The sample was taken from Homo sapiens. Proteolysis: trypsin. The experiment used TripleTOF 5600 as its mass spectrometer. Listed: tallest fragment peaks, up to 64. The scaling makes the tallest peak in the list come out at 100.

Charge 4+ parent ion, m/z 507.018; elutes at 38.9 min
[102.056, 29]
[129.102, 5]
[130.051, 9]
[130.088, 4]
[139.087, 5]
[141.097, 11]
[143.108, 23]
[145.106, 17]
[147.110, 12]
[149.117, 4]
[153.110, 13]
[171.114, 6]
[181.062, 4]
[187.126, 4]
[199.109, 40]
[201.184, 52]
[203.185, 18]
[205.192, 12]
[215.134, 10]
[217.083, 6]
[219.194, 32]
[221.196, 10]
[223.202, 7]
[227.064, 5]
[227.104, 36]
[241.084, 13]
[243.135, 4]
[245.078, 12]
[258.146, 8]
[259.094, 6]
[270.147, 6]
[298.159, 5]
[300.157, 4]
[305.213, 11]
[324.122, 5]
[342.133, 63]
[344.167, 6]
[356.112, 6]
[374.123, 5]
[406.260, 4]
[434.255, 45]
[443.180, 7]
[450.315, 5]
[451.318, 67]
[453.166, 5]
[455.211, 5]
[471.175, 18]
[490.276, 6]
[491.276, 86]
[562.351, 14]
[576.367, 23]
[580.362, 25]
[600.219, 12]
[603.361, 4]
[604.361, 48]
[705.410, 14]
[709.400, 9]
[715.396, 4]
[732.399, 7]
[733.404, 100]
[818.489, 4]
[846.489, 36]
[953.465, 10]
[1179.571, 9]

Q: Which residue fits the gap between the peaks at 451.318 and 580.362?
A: Here the gap is 129.044, a match for glutamate (E) with its residue mass of 129.043.

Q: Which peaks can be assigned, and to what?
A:
- y1, 451.32
- y2, 580.36
- y3, 709.40
- y5, 953.47
- y7, 1179.57
- b1, 434.26
- b2, 491.28
- b3, 604.36
- b4, 733.40
- b5, 846.49
- y2-18, 562.35
- b4-18, 715.40
- a1, 406.26
- a3, 576.37
- a4, 705.41
- a5, 818.49
- int. GL, 171.11
- int. PE-28, 199.11
- int. ED-28, 217.08
- int. ED-18, 227.06
- int. PE, 227.10
- int. EE-18, 241.08
- int. LE, 243.14
- int. ED, 245.08
- int. EE, 259.09
- int. GLE, 300.16
- int. LPED, 455.21
- int. PEDE, 471.18
- int. PEDEE, 600.22
- Imm-E, 102.06
- tag ion, 305.21

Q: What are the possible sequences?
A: [iTRAQ8plex]-EGLELPEDEEEK[iTRAQ8plex] [99%]

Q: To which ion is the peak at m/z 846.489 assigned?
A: m/z: 846.489 | Ion: b5 | Description: the first 5 residues (EGLEL), charge 1+

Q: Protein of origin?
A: Putative heat shock protein HSP 90-alpha A5 (HSP90AA5P, Q58FG0), residues 232 to 243; it is shared, with other genes numbering 4.

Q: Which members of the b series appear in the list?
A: b1, b2, b3, b4 and b5.